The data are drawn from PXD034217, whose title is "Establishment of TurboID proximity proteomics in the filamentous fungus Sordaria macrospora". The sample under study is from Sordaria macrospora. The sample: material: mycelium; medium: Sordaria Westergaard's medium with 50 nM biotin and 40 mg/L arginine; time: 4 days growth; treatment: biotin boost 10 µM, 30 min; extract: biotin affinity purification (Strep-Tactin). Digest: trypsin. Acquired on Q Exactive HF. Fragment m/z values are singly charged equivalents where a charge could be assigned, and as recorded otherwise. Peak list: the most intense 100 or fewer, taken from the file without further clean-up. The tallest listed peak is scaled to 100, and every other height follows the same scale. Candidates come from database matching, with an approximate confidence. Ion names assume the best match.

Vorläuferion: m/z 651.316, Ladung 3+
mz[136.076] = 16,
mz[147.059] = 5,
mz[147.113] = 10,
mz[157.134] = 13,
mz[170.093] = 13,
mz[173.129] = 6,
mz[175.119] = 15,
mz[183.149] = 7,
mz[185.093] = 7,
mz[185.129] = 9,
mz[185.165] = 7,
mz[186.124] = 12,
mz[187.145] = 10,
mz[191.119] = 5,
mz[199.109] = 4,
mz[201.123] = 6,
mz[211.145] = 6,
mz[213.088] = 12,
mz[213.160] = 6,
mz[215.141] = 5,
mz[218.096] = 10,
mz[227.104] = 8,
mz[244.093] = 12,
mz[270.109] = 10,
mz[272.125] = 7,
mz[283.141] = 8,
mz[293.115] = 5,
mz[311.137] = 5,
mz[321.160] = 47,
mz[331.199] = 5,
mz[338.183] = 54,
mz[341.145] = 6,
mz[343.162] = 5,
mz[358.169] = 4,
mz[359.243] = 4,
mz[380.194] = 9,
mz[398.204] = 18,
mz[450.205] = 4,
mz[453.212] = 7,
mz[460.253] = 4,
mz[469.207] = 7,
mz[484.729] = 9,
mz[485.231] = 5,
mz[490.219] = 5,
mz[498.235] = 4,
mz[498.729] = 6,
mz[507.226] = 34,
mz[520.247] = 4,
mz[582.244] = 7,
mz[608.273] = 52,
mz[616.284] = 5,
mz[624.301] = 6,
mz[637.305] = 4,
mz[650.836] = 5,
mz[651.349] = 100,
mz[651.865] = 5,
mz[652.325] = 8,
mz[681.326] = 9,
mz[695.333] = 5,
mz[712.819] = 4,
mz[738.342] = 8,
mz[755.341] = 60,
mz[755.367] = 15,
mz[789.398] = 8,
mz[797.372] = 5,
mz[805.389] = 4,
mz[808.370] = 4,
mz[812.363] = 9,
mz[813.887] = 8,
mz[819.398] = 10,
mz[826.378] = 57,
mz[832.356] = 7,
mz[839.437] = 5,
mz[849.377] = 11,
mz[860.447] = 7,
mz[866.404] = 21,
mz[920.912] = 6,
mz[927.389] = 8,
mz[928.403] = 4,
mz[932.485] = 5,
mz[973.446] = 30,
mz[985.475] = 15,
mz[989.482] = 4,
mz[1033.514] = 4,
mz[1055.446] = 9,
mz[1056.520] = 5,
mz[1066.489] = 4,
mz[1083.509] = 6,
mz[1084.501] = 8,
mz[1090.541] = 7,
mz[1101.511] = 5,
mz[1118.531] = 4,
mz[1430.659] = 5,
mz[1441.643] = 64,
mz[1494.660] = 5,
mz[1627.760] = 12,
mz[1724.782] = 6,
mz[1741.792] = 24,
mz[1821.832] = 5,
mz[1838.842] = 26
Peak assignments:
  147.113 y1
  321.160 y2
  450.205 y3
  507.226 y4
  608.273 y5
  755.341 y6
  826.378 y7
  973.446 y8
  1101.511 y9
  1441.643 y12
  813.887 y14++
  1741.792 y15
  1838.842 y16
  211.145 b2
  808.370 y7-H2O
  712.819 y12-NH3++
  1821.832 y16-NH3
  183.149 a2
  185.093 int. PD-CO
  186.124 int. GK
  199.109 int. PE-CO
  213.088 int. PD
  227.104 int. PE
  244.093 int. EN
  270.109 int. PDG
  341.145 int. PEN
  398.204 int. PDGK
  469.207 int. PENQ
  624.301 int. PDGKPE
Call: IPDGKPENQFAFTGEC(+71.04)K - 0.90
Mods: propionamide on C16; Backbone bonds with an ion: 13 of 16; Protein match: Inorganic pyrophosphatase (SMACR_00229, A0A8S9A903)